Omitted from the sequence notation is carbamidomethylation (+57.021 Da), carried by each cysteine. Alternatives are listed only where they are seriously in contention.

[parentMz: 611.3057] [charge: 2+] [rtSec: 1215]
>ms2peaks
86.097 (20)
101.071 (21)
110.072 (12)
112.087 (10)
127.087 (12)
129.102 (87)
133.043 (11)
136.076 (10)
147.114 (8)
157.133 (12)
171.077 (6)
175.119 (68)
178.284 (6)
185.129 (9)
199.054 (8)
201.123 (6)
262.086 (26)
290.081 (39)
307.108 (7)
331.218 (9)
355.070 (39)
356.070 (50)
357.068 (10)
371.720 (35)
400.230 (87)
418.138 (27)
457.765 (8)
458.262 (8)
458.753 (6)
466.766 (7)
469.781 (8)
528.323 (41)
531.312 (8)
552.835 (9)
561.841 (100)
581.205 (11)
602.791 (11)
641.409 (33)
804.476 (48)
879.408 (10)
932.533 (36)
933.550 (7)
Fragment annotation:
175.119  y1
400.230  y3
528.323  y4
641.409  y5
804.476  y6
932.533  y7
466.766  y7++
290.081  b2
418.138  b3
581.205  b4
458.262  y7-NH3++
133.043  a1
262.086  a2
602.791  precursor-NH3++
86.097  immonium L/I
101.071  immonium Q
112.087  immonium R-NH3
136.076  immonium Y
Interpretation: CEQYLKPQR
P(correct): 0.99
PTMs: only the fixed ones
Molecular formula: C52H84N16O16S
Precursor mass error: -0.3 ppm
Matched intensity: 52%
Cleavages seen: 6 of 8
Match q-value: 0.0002
Order not fixed by the main ion series: C1-E2, P7-Q8

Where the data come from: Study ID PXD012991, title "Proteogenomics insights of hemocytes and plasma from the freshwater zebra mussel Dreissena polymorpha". Source species: Dreissena polymorpha. Proteins were cut into peptides with trypsin. Tandem mass spectra were obtained on Q Exactive.